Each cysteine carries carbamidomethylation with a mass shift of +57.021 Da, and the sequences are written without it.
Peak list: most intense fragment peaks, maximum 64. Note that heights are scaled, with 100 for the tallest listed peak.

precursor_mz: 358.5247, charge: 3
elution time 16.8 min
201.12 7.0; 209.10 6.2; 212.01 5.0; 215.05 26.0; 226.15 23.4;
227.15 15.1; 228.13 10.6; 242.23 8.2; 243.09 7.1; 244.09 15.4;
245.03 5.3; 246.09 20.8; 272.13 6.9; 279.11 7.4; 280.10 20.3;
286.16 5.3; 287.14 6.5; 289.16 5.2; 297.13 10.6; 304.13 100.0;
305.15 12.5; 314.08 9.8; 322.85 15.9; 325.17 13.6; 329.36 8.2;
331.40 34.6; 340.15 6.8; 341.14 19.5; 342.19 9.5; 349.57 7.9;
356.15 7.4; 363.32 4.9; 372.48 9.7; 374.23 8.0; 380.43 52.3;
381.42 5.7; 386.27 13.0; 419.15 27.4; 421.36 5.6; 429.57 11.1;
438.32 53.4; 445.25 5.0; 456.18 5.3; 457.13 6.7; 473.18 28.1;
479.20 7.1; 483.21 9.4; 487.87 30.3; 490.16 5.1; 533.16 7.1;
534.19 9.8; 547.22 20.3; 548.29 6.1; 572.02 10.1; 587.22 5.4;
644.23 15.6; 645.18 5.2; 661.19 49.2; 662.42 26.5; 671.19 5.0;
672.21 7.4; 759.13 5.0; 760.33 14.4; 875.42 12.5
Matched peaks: 304.13 [y2 +ER]; 419.15 [y3 +D]; 547.22 [y4 +K]; 661.19 [y5 +N]; 331.40 [y5++]; 760.33 [y6 +V]; 380.43 [y6++]; 875.42 [y7 +D]; 438.32 [y7++]; 487.87 [y8++ +V]; 314.08 [b3 +VVD]; 287.14 [y2-NH3]; 644.23 [y5-NH3]; 548.29 [y4 13C]; 645.18 [y5-NH3 13C]
Possible sequences:
1. VVDVNKDER, probability 99%
Mods: none
Elemental formula: C44H76N14O17
Calculated monoisotopic mass: 1072.5513 Da
Precursor error: +0.9 ppm
Share of listed intensity explained: 46%
Cleavages seen: 7 of 8
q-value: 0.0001
Protein match: Ribonuclease R (rnr, O32231)
Residues whose order the peaks leave open: E8-R9

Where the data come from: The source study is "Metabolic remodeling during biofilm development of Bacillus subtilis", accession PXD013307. Sampled organism(s): Bacillus subtilis subsp. subtilis NCIB 3610 = ATCC 6051 = DSM 10. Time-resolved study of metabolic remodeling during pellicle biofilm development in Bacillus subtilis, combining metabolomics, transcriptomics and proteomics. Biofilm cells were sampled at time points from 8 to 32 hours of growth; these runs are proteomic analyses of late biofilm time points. Recorded for this sample: strain: NCIB 3610; material: pellicle biofilm cells; time: 28 h. Proteolytic enzyme: trypsin. The fragmentation method was HCD. Low-resolution MS/MS; allow 0.5 m/z on fragment masses.